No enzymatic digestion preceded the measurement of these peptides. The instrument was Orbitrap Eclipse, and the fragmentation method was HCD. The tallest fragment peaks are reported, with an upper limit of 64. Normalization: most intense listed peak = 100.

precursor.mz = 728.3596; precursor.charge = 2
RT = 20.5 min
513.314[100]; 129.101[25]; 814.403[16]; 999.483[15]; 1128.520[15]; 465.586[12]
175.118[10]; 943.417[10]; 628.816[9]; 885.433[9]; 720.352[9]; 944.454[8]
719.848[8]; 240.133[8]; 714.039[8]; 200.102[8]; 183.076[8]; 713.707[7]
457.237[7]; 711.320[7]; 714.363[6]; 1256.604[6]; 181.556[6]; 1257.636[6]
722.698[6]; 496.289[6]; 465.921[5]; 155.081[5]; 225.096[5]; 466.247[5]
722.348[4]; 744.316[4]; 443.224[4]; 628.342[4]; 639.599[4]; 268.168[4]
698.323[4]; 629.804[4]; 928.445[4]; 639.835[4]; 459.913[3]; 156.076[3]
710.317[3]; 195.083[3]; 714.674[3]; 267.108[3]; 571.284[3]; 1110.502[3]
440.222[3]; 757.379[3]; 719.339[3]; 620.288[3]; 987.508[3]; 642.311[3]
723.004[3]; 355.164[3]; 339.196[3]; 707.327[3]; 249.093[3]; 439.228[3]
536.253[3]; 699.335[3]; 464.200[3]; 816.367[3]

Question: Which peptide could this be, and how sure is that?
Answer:
1. AQKENAGEDPGLAR | 99%

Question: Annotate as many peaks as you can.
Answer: internal-PG (155.081), y1 (175.118), b2-NH3 (183.076), b2 (200.102), b4-H2O (439.228), b4-NH3 (440.222), y9++ (443.224), b4 (457.237), y5-NH3 (496.289), y5 (513.314), b5 (571.284), y6 (628.342), y12++ (628.816), b6 (642.311), b7 (699.335), p-NH3++ (719.848), p-NH3++ iso1 (720.352), y7 (757.379), y8 (814.403), y9 (885.433), b9 (943.417), y10 (999.483), y11-H2O (1110.502), y11 (1128.520), y12 (1256.604)

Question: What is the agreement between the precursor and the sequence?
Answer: Error in ppm: -4.6 (calculated m/z 728.3630).

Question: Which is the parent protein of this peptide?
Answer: Dermcidin (DCD, P81605), residues 40 to 53.

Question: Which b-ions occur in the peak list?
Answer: b2, b4, b5, b6, b7 and b9.